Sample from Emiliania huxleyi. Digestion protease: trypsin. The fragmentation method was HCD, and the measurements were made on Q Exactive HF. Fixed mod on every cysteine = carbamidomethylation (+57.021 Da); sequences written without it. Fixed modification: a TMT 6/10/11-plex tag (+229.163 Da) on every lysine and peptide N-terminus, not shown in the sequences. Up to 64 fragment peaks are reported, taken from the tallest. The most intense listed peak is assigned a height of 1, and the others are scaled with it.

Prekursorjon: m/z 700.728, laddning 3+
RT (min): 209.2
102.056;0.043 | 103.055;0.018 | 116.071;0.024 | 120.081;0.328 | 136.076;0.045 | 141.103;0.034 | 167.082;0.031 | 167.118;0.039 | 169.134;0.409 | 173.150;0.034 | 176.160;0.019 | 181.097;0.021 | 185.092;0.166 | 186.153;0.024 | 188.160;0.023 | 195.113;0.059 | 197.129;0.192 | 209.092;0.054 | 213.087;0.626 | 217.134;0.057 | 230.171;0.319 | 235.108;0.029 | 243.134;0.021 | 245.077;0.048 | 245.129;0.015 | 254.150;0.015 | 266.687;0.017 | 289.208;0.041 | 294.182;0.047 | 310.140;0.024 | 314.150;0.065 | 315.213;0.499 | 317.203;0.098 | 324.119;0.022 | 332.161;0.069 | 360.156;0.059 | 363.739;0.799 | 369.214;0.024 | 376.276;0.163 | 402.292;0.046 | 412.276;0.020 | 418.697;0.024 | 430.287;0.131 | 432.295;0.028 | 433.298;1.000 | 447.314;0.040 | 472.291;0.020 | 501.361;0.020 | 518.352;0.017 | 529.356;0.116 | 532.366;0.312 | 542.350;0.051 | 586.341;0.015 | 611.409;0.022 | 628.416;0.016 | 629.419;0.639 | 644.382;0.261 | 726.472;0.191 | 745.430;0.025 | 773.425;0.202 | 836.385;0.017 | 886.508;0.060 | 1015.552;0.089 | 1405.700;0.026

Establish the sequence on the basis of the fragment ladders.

Precursor: m/z 700.728; charge: 3+; neutral mass: 2099.162 Da.

y fragments, read from the C-terminus, starting with one water and one proton (19.018):
y1 376.276: +357.258 = K(+229.16)
y2 433.298: +57.022 = G
y3 532.366: +99.068 = V
y4 629.419: +97.053 = P
y5 726.472: +97.053 = P
MH+ exceeds the last y ion by 1373.70, corresponding to an open gap

b ladder, starting at 1.007 for a proton, read from the N-terminus:
b1 317.203: +316.196 = S with the terminal +229.16
b2 430.287: +113.084 = L/I
b3 529.356: +99.069 = V
b4 644.382: +115.026 = D
b5 773.425: +129.043 = E
b6 886.508: +113.083 = L/I
b7 1015.552: +129.044 = E

Joining the ladders at b 1015.552 and y 726.472: 359.15 = an open gap

Reading, N- to C-terminus: SLVDELE<gap 359.15>PPVGK (unresolved stretches are given as masses). Leu and Ile weigh the same, so both are written L.

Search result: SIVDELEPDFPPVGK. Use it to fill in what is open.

Gap 359.15 -> PDF (359.148)
The peptide's calculated mass is 2099.156 Da.

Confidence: confident, 99%
Fragment matches: 102.06 immonium E, 120.08 immonium F, 167.12 PP-CO internal, 169.13 PV-CO internal, 185.09 PD-CO internal, 195.11 PP internal, 197.13 PV internal, 213.09 PD internal, 217.13 FP-CO internal, 230.17 intact tag, 243.13 EL internal, 245.08 DE internal, 245.13 FP internal, 254.15 PVG internal, 266.69 y3++, 289.21 a1, 294.18 PPV internal, 315.21 y4++, 317.20 b1, 360.16 PDF internal, 363.74 y5++, 376.28 y1, 402.29 a2, 412.28 b2-H2O, 430.29 b2, 433.30 y2, 501.36 a3, 529.36 b3, 532.37 y3, 611.41 y4-H2O, 629.42 y4, 644.38 b4, 726.47 y5, 745.43 a5, 773.43 b5, 886.51 b6, 1015.55 b7